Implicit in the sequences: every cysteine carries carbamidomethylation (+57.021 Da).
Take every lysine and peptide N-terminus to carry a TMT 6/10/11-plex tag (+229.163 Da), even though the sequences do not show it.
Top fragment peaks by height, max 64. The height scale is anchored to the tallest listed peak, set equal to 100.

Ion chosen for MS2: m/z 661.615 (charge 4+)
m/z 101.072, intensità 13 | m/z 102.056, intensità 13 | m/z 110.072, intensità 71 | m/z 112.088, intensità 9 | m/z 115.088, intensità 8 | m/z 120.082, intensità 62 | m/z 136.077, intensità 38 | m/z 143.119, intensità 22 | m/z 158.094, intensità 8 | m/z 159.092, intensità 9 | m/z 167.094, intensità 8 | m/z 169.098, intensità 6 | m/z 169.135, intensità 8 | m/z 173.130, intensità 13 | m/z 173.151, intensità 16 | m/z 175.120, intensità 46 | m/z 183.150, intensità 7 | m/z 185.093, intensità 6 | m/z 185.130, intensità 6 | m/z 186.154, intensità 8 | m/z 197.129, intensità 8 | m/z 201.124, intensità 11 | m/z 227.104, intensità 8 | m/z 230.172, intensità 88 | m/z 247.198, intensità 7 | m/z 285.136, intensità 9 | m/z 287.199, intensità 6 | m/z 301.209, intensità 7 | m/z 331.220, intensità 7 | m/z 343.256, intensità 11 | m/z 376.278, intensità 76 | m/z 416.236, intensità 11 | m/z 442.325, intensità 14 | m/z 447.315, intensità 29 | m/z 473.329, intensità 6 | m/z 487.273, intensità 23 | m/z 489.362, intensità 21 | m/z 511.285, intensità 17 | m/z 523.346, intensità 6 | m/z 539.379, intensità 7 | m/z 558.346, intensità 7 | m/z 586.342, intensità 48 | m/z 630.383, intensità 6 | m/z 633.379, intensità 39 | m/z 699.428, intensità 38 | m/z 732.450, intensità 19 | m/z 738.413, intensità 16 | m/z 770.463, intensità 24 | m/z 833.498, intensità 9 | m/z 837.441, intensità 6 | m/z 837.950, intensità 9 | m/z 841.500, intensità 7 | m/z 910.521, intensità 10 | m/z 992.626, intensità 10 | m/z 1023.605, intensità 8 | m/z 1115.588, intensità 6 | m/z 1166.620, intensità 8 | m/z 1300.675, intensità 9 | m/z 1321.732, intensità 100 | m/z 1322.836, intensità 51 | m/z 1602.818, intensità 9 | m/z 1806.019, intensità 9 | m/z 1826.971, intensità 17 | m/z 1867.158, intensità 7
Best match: ADAVLAASIFHYGQHTVGEAK
Confidence in the match: 0.99
Elemental formula: C114[13C]8H189N29[15N]2O34
Intensity explained: 58%
Bond coverage: 14 of 20
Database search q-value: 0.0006
Source protein: Imidazole glycerol phosphate synthase subunit HisF (hisF, Q0K693)
Protein's organism: Cupriavidus necator
Neutral mass: 2642.431 Da
Peak annotations: immonium Q (101.072), immonium E (102.056), immonium H (110.072), immonium F (120.082), immonium Y (136.077), int SI-CO (173.130), int LA (185.130), int SI (201.124), whole tag (230.172), int FH (285.136), b1 (301.209), y1 (376.278), b2 (416.236), y2 (447.315), b3 (487.273), y3-H2O (558.346), b4 (586.342), y4 (633.379), b5 (699.428), y5 (732.450), b6 (770.463), y6 (833.498), b14++ (837.441), b14++ isotope (837.950), b7 (841.500), b8-H2O (910.521), b9-H2O (1023.605), y12 (1602.818)

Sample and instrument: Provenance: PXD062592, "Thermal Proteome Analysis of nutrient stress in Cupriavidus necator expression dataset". Source organism: Cupriavidus necator H16. Recorded for this sample: strain: H16; material: cells. Peptides were produced with trypsin as the protease. The instrument used was Q Exactive. Fragments with a clear isotope pattern were recalculated as singly charged ions.